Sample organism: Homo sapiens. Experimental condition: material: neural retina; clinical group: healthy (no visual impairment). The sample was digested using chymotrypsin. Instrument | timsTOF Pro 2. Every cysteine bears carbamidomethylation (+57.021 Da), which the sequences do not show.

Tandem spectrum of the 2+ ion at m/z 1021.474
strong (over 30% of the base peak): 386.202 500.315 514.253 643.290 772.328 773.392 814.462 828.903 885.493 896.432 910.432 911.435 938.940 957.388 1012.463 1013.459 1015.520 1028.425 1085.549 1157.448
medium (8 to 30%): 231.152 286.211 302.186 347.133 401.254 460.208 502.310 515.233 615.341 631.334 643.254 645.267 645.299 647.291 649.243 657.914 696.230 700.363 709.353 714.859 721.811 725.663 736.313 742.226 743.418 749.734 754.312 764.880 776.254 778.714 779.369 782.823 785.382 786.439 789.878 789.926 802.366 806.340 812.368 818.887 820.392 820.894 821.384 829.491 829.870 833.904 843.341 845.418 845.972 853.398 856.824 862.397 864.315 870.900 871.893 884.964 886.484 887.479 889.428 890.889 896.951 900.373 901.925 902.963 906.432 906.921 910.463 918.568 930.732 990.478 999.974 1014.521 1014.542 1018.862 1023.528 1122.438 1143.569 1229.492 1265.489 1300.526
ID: VMAVVDKAAEAGGAEEQYGF
Conf.: 99%
Mods: none
Formula: C89H136N22O31S
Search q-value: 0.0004
Measured neutral mass: 2040.933 Da
Annotated peaks:
- y5+, 643.290
- y6+, 772.328
- y7+, 843.341
- y8+, 900.373
- y9+, 957.388
- y10+, 1028.425
- y11+, 1157.448
- y16++, 821.384
- y17++, 870.900
- y18++, 906.432
- b6+, 615.341
- b7+, 743.418
- b8+, 814.462
- b9+, 885.493
- b10+, 1014.521
- b11+, 1085.549
- b15++, 700.363
- b16++, 764.880
- b17++, 828.903
- b18++, 910.432
- b19++, 938.940
- y6-H2O+, 754.312
- y16-H2O++, 812.368
- y17-NH3++, 862.397
- b17-NH3++, 820.392
- b18-NH3++, 901.925
- parent-H2O++, 1012.463
- DKAA internal, 386.202
- b17-NH3++ iso1, 820.894
- b9+ iso1, 886.484
- b9+ iso2, 887.479
- y18++ iso1, 906.921